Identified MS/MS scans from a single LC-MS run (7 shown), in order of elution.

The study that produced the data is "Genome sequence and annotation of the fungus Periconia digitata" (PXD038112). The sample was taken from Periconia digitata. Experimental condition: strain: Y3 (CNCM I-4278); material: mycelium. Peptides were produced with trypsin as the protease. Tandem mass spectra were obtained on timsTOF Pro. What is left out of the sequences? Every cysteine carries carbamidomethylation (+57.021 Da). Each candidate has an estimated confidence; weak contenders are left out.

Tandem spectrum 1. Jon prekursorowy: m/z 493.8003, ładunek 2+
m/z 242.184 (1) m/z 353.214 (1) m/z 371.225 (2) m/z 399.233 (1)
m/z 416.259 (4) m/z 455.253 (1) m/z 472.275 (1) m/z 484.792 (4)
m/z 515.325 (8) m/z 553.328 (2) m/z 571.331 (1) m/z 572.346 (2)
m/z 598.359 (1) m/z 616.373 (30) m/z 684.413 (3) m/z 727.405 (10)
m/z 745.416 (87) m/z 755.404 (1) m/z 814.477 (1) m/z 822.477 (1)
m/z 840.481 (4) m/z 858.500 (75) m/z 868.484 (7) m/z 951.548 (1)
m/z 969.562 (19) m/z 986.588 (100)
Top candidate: KLETVLQR (99%)
Elemental formula: C43H79N13O13 | Intensity explained: 90% | Neutral mass: 985.586 Da
Marked peaks: b2 at 242.184; b3-H2O at 353.214; b3 at 371.225; y3-NH3 at 399.233; y3 at 416.259; b4-NH3 at 455.253; b4 at 472.275; prec-H2O(2+) at 484.792; y4 at 515.325; b5-H2O at 553.328; y5-H2O at 598.359; y5 at 616.373; y6-H2O at 727.405; y6 at 745.416; y7-H2O at 840.481; y7 at 858.500; prec at 986.588

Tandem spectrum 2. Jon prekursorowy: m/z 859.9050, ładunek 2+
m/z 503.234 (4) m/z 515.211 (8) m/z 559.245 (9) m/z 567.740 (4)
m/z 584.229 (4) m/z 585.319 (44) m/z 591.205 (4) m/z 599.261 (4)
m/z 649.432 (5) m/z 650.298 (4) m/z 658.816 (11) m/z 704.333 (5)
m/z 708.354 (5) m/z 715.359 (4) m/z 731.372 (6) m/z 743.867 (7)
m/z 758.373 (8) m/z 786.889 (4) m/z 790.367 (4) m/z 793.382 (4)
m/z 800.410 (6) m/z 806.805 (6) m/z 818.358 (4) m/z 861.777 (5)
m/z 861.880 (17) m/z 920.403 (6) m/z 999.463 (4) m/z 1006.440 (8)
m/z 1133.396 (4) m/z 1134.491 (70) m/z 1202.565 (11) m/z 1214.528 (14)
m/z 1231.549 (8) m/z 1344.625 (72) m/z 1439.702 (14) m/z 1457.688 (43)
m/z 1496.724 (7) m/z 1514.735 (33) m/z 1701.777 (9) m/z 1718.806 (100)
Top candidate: KGSNAGTSSESQPLLGGE (90%)
Elemental formula: C69H115N21O30 | Intensity explained: 67% | Neutral mass: 1717.795 Da
Marked peaks: b12-NH3(2+) at 559.245; y6 at 585.319; b9 at 790.367; y8 at 800.410; y10-NH3 at 999.463; b11 at 1006.440; b12 at 1134.491; b13-NH3 at 1214.528; b13 at 1231.549; b14 at 1344.625; b15-H2O at 1439.702; b16-H2O at 1496.724; b16 at 1514.735; prec at 1718.806

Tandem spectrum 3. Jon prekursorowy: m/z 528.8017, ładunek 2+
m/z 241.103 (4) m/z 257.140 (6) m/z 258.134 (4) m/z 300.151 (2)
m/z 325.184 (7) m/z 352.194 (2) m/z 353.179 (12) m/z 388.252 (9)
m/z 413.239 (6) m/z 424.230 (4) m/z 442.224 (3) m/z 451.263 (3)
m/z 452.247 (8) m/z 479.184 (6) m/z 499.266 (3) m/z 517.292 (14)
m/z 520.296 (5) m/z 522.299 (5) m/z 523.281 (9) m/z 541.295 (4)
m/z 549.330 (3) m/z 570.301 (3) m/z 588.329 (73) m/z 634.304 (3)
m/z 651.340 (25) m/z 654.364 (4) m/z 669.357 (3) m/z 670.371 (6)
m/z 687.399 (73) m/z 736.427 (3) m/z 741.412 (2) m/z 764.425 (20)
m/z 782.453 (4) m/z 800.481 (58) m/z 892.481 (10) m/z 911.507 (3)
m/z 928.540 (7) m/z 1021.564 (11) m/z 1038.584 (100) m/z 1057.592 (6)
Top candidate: QQIVAELQK (99%)
Elemental formula: C46H81N13O15 | Intensity explained: 67% | Neutral mass: 1055.589 Da
Marked peaks: internal-VAE at 300.151; b3-H2O at 352.194; b3-NH3 at 353.179; y3 at 388.252; internal-IVAE at 413.239; internal-AELQ at 442.224; b4-H2O at 451.263; b4-NH3 at 452.247; y4 at 517.292; prec-NH3(2+) at 520.296; b5-H2O at 522.299; b5-NH3 at 523.281; y5 at 588.329; b6-H2O at 651.340; b6 at 669.357; y6-NH3 at 670.371; y6 at 687.399; b7-H2O at 764.425; y7 at 800.481; b8-H2O at 892.481; y8-NH3 at 911.507; y8 at 928.540

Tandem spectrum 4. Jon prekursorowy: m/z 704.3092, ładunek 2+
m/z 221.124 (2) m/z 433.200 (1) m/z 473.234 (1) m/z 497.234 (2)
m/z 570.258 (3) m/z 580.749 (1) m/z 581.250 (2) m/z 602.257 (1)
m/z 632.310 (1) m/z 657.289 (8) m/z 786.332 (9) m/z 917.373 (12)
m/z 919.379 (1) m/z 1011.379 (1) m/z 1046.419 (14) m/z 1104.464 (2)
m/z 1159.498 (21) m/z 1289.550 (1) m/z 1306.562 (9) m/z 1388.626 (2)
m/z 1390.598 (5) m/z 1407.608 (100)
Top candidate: TFLEMESHEER (99%)
Elemental formula: C59H90N16O22S | Intensity explained: 92% | Neutral mass: 1406.604 Da
Marked peaks: a2 at 221.124; y3 at 433.200; b4-H2O at 473.234; y4 at 570.258; y5 at 657.289; y6 at 786.332; y7 at 917.373; y8 at 1046.419; b9 at 1104.464; y9 at 1159.498; y10-NH3 at 1289.550; y10 at 1306.562; prec at 1407.608

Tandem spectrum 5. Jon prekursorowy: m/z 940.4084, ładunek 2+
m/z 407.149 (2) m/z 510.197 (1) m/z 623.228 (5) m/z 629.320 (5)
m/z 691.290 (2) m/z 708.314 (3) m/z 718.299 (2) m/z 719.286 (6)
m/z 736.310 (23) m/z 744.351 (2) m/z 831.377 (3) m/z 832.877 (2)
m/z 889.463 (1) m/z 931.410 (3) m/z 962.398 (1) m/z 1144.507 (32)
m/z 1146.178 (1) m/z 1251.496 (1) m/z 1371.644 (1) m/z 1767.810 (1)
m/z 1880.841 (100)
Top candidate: SEYENLPESSDPDEIR (90%)
Elemental formula: C78H118N20O34 | Intensity explained: 45% | Neutral mass: 1878.802 Da
Marked peaks: b5 at 623.228; y5 at 629.320; a6 at 708.314; b6-H2O at 718.299; b6-NH3 at 719.286; b6 at 736.310; y6 at 744.351; y7 at 831.377; prec-H2O(2+) at 931.410; b8 at 962.398; y10 at 1144.507; b11 at 1251.496; y12 at 1371.644

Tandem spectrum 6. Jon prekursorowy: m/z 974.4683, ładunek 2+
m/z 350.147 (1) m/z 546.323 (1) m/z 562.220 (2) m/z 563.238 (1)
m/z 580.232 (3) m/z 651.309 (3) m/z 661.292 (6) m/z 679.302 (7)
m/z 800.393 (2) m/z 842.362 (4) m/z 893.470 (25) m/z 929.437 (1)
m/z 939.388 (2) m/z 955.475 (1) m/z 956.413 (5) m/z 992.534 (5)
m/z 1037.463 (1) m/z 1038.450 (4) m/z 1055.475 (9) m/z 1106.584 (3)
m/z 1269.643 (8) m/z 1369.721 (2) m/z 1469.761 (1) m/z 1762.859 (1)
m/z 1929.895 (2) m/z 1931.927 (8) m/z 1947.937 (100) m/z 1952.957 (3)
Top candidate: WYETVYNVPSYTAVAGK (99%)
Elemental formula: C92H130N20O27 | Intensity explained: 90% | Neutral mass: 1946.922 Da
Marked peaks: b2 at 350.147; y6 at 546.323; b4-H2O at 562.220; b4 at 580.232; a5 at 651.309; b5-H2O at 661.292; b5 at 679.302; b6 at 842.362; y9 at 893.470; b7-NH3 at 939.388; b7 at 956.413; y10 at 992.534; b8-H2O at 1037.463; b8-NH3 at 1038.450; b8 at 1055.475; y11 at 1106.584; y12 at 1269.643; y14 at 1469.761; prec at 1947.937

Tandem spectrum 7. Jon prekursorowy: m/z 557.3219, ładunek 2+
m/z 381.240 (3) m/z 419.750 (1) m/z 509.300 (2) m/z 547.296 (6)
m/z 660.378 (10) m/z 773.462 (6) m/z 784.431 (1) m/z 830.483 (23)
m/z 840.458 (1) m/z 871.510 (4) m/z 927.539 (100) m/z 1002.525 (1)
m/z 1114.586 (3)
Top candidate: SVPGLLQLMR (99%)
Elemental formula: C49H88N14O13S | Intensity explained: 92% | Neutral mass: 1112.629 Da
Marked peaks: internal-PGLLQ at 509.300; y4 at 547.296; y5 at 660.378; y6 at 773.462; y7 at 830.483; y8 at 927.539